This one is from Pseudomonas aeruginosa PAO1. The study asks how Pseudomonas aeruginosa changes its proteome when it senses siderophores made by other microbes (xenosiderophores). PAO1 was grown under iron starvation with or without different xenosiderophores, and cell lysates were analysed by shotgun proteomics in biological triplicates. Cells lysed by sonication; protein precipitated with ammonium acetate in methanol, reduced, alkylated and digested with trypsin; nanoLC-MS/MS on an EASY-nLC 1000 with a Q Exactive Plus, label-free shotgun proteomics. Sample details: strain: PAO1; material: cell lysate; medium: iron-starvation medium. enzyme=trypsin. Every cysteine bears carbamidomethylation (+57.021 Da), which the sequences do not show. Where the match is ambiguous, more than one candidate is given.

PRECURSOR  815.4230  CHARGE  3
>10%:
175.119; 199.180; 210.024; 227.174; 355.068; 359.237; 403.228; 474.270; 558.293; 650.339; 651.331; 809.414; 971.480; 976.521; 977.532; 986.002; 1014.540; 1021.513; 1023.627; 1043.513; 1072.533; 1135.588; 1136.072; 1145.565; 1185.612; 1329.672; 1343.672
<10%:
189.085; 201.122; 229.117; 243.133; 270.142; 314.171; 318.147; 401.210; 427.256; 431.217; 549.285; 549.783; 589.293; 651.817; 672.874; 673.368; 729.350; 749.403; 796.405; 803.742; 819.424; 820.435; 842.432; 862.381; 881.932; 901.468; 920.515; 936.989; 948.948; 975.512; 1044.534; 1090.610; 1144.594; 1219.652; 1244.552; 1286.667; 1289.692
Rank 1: ILANFADRLEADQRIEDDLAR (confidence 90%)
Modifications: none; Formula: C104H170N32O36; Error: +0.7 ppm; Backbone bonds with an ion: 7 of 20; Protein's organism: Pseudomonas aeruginosa; Order not shown by the fragments: A3-E10, A11-D12, Q13-E16, L19-A20
Fragment assignments: 558.293: y(9)^2, 1329.672: b(12), 175.119: y(1), 1043.513: b(18)^2, 359.237: y(3), 474.270: y(4), 809.414: parent-H2O^3, 227.174: b(2), 986.002: b(17)^2, 199.180: a(2), 1135.588: b(20)^2, 651.331: y(11)^2, 314.171: LEA internal, 549.783: y(9)-NH3^2, 549.285: y(9)-H2O^2, 229.117: DL internal, 589.293: y(5), 201.122: DL-CO internal, 243.133: LE internal